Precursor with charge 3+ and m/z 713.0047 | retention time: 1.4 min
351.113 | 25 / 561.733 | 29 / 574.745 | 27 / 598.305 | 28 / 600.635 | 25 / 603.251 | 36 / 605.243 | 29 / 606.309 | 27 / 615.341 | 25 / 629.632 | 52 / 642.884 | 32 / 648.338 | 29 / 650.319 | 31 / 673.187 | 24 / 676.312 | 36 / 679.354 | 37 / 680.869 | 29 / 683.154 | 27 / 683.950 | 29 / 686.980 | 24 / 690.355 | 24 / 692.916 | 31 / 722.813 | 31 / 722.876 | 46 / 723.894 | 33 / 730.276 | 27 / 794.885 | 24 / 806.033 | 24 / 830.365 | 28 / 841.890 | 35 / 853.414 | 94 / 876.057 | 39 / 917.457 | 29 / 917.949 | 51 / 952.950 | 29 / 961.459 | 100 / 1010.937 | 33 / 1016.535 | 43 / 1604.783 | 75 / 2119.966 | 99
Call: TDSQTC(+57.02)SQGRPQSQLTNTK
Estimated confidence: good, 90%
Matched intensity: 23%
Stretches of unproven order: T1-S3, G9-R10, P11-K19
Marked peaks: 1016.535 y9, 615.341 y11++, 679.354 y12++, 722.876 y13++, 1604.783 y14, 853.414 y15++, 917.457 y16++

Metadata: The sample was digested using trypsin. MS used: timsTOF Pro.